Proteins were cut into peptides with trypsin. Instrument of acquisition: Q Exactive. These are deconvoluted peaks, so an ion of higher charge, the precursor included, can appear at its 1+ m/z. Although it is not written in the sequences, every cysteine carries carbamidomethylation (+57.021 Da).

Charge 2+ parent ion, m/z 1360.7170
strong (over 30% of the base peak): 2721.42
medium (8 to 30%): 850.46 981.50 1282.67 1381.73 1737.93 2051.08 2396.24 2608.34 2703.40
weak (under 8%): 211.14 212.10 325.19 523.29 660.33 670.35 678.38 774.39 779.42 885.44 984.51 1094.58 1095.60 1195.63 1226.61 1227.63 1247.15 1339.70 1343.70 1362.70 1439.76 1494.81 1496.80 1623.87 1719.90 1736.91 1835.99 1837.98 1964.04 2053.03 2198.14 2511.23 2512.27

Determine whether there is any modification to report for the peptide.
No, nothing to report.

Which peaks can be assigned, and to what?
678.38	y6
779.42	y7
850.46	y8
981.50	y9
1094.58	y10
1195.63	y11
1282.67	y12
1381.73	y13
1494.81	y14
1736.91	y16
1835.99	y17
1964.04	y18
2051.08	y19
2198.14	y20
2396.24	y22
211.14	b2
325.19	b3
523.29	b5
670.35	b6
885.44	b8
984.51	b9
1226.61	b11
1339.70	b12
1719.90	y16-NH3
212.10	internal PN
660.33	internal PTFSQV
1737.93	y16 iso1

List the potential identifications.
IPNPTFSQVNQLVSTIMATSTTTLR [99%]